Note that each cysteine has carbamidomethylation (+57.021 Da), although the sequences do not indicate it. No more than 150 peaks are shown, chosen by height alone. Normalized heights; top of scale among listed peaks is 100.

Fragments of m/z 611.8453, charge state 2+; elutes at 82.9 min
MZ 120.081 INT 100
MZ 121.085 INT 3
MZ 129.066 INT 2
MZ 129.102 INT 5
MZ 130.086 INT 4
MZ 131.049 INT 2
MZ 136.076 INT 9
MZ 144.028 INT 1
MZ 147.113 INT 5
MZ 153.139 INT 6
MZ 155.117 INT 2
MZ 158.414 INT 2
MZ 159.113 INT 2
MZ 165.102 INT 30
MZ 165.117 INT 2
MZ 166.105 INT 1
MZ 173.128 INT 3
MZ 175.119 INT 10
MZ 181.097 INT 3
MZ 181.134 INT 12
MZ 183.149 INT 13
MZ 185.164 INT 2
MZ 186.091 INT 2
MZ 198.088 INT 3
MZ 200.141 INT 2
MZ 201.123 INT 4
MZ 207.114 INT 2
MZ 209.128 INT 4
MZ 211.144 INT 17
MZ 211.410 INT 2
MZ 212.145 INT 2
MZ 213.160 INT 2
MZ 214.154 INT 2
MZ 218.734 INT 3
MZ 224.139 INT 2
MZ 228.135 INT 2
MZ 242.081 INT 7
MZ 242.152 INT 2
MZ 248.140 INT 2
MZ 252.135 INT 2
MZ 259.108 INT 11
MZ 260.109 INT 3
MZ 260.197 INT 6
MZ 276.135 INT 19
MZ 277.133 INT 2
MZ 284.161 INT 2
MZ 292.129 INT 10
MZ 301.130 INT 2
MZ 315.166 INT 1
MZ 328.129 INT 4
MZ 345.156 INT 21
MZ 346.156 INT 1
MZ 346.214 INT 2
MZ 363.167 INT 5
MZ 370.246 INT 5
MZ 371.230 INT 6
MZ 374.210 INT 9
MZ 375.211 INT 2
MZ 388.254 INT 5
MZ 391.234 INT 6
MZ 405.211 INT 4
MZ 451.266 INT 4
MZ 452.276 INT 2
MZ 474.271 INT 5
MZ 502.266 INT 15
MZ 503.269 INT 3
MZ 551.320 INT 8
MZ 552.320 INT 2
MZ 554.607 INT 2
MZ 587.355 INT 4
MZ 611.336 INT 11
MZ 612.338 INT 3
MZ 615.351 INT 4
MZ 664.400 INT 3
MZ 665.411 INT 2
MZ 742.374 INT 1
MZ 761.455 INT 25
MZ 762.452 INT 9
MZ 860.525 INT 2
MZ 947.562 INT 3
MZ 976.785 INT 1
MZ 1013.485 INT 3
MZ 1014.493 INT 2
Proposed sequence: FQSVPLYQLK
Confidence: almost certain, 99%
PTMs: none
Molecular formula: C59H91N13O15
Precursor mass error: +0.2 ppm
Explained intensity: 67%
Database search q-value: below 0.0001
Neutral mass: 1221.676 Da
Order taken from the database: F1-Q2
Annotation: {"120.081": "imm(F)", "121.085": "imm(F) iso1", "129.102": "y1-H2O", "130.086": "y1-NH3", "136.076": "imm(Y)", "147.113": "y1", "183.149": "int(PL-CO)", "211.144": "int(PL)", "214.154": "int(QL-CO)", "242.152": "int(QL)", "248.140": "a2", "259.108": "b2-NH3", "260.109": "b2-NH3 iso1", "260.197": "y2", "276.135": "b2", "284.161": "int(SVP)", "292.129": "int(YQ)", "315.166": "int(QSV)", "345.156": "b3-H2O", "346.156": "b3-H2O iso1", "363.167": "b3", "370.246": "y3-H2O", "371.230": "y3-NH3", "374.210": "int(PLY)", "375.211": "int(PLY) iso1", "388.254": "y3", "405.211": "int(LYQ)", "502.266": "int(PLYQ)", "503.269": "int(PLYQ) iso1", "551.320": "y4", "552.320": "y4 iso1", "615.351": "int(PLYQL)", "664.400": "y5", "761.455": "y6", "762.452": "y6 iso1", "860.525": "y7", "947.562": "y8"}

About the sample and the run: Organisms in this study: Candida albicans and Proteus mirabilis HI4320. Sample details: strain: HI4320; medium: KBM cell culture medium; treatment: none (unconditioned medium); time: 5 h. The protein sample was treated with trypsin for digestion. Instrument: Q Exactive HF.